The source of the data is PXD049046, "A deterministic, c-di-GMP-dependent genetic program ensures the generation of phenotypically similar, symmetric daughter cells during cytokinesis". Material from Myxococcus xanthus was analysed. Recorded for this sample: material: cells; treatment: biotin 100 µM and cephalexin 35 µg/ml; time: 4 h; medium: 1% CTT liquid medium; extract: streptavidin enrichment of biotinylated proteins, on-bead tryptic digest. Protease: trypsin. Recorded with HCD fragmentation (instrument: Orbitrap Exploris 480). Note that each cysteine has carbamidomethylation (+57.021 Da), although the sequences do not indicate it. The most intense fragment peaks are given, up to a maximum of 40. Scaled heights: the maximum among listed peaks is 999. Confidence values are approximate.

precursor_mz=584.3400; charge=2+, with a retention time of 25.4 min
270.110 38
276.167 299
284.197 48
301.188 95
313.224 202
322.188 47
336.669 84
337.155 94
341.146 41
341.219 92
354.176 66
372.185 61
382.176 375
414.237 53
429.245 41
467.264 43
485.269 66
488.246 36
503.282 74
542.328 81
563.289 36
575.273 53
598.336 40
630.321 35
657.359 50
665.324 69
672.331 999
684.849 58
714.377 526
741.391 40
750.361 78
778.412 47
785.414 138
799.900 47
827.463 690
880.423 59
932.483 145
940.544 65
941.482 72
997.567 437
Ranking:
1. AVGILGDLQGPK (0.99)
PTMs: none | Formula: C52H90N14O16 | Mass error: -0.4 ppm | Explained intensity: 42% | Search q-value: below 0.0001
Peak labels:
301.188,y3
429.245,y4
542.328,y5
657.359,y6
714.377,y7
827.463,y8
414.237,y8 2+
940.544,y9
997.567,y10
341.219,b4
313.224,a4
284.197,internal GIL
Probable second peptide in the scan: SFFLPSPDTR, 2+, precursor 583.79. Ions: y2 276.167, b3 382.176, y4 488.246, y6 672.331, y7 785.414, y8 932.483